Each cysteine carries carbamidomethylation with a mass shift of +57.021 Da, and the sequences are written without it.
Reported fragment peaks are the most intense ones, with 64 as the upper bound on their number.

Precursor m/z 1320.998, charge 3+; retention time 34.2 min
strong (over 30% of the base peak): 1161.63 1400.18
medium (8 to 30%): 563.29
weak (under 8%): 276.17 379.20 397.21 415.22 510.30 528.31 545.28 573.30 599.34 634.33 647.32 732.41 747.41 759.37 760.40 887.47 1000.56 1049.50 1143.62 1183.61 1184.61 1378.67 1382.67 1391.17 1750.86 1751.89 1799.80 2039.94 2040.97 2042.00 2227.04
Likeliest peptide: TTKGKRKTDKQPITSHLSSDTTTSGTSDLKGEPAETR via the M+1 peak, 45%; TTKGKRKTDKQ(deam)PITSHLSSDTTTSGTSDLKGEPAETR, 10%
Annotated peaks under the best match:
276.17 → y2
573.30 → y5
759.37 → y7
887.47 → y8
1000.56 → y9
1750.86 → y17
2039.94 → y20
1184.61 → y11-H2O
1400.18 → y27-NH3(2+)

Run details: The specimen is from Homo sapiens. MS/MS fragmentation: HCD.